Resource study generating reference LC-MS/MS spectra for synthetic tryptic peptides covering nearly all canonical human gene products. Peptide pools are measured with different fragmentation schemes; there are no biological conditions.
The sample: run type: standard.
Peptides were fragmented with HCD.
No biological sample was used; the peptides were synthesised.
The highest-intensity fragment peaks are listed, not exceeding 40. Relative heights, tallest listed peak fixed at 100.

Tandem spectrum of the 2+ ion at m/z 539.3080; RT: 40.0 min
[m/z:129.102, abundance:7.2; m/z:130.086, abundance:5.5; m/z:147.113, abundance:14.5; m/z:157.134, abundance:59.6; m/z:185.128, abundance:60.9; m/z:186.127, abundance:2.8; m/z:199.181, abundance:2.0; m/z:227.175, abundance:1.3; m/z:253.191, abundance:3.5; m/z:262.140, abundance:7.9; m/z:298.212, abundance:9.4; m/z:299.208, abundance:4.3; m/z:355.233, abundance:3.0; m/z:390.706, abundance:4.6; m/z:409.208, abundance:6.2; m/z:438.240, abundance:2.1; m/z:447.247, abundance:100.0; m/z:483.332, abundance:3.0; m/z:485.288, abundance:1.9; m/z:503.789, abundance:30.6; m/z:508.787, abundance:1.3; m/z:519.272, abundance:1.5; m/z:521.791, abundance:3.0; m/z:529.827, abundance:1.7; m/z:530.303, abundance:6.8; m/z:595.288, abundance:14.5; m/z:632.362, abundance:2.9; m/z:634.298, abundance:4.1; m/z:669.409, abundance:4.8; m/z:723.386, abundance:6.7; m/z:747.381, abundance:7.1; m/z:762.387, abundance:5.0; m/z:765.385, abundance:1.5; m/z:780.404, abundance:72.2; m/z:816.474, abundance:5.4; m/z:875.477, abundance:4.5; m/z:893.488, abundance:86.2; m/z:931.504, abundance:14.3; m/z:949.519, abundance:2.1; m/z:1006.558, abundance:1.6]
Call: ALLGKWFDK
Estimated probability: 99%
Also possible: nothing close
Molecular formula: C53H80N12O12 | Mass error: -0.4 ppm | Explained intensity: 95% | Backbone bonds with an ion: 8 of 8
Fragment ions:
ion	m/z
y7++	447.247
y7	893.488
y6	780.404
b2	185.128
a2	157.134
y8++	503.789
y1	147.113
y4	595.288
b8	931.504
b3	298.212
y2	262.140
y1-H2O	129.102
parent-H2O++	530.303
y5	723.386
y3	409.208
y1-NH3	130.086
b7	816.474
y6-H2O	762.387
b6	669.409
y6++	390.706
y7-H2O	875.477
internal-LGK	299.208
b4	355.233
b5	483.332
y7-H2O++	438.240
internal-LL-CO	199.181
internal-LGKW	485.288
internal-GKWF	519.272
internal-LL	227.175